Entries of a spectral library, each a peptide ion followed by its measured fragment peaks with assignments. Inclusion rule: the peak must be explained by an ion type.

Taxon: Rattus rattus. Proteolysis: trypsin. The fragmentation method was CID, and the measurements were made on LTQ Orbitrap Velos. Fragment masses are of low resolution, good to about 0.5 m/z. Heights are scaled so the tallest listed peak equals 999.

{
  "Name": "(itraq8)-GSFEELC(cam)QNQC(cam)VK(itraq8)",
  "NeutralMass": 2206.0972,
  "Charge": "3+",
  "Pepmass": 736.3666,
  "ions": {"1256.60": [78, "b8 iso1"], "1255.59": [169, "b8"], "1128.54": [112, "b7 iso1"], "1127.54": [226, "b7"], "968.62": [267, "b6 iso1"], "967.61": [614, "b6"], "935.67": [73, "y5-NH3"], "879.08": [103, "b12 2+"], "855.54": [145, "b5 iso1"], "854.55": [376, "b5"], "839.57": [158, "y4 iso1"], "838.65": [227, "y4"], "829.67": [626, "b11 2+"], "749.68": [645, "b10 2+"], "711.57": [152, "y3 iso1"], "710.55": [648, "y3"], "692.53": [107, "y3-H2O"], "685.44": [131, "b9 2+"], "677.46": [76, "y8 2+"], "620.80": [141, "y7 2+"], "596.37": [96, "b3"], "551.47": [95, "y2 iso1"], "550.46": [561, "y2"], "484.49": [81, "b6 2+"], "476.96": [80, "y5 2+"], "452.41": [149, "y1 iso1"], "451.43": [999, "y1"], "434.39": [117, "y1-NH3"]}
}
Confidence: 90%